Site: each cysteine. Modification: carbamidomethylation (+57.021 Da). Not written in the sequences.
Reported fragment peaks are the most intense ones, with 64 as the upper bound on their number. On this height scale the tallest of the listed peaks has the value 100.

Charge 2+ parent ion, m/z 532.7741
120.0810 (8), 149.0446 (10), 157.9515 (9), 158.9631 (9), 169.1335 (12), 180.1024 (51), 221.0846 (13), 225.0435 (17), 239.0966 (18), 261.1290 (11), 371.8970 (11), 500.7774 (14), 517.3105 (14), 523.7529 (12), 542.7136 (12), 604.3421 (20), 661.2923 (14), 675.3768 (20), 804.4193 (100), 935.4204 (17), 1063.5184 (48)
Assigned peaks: 261.1290 = b2 | 500.7774 = precursor-CH4SO²⁺ | 517.3105 = y5 | 604.3421 = y6 | 675.3768 = y7 | 804.4193 = y8
Likeliest peptide: LM[Oxidation]EASGATLR 90%
Elemental formula: C43H77N13O16S; Calculated monoisotopic mass: 1063.5332 Da; Mass error: +0.4 ppm; Share of listed intensity explained: 41%; Bonds covered: 4 of 9; Residues the ladder does not order: L1-M2, G6-R10

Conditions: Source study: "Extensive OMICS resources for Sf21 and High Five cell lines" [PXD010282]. The study's record names Spodoptera frugiperda and Trichoplusia ni. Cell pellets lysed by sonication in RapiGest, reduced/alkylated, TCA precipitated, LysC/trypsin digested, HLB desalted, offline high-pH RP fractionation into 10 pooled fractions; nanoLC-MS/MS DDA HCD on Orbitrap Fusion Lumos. Experimental condition: strain: High Five; material: cells; extract: tryptic peptides, high pH reversed-phase prefractionated; method: MaxQuant Andromeda peak list, HCD FTMS. Peptides were generated by digestion with trypsin. Processing: isotope clusters collapsed and converted to charge 1; other peaks left as measured.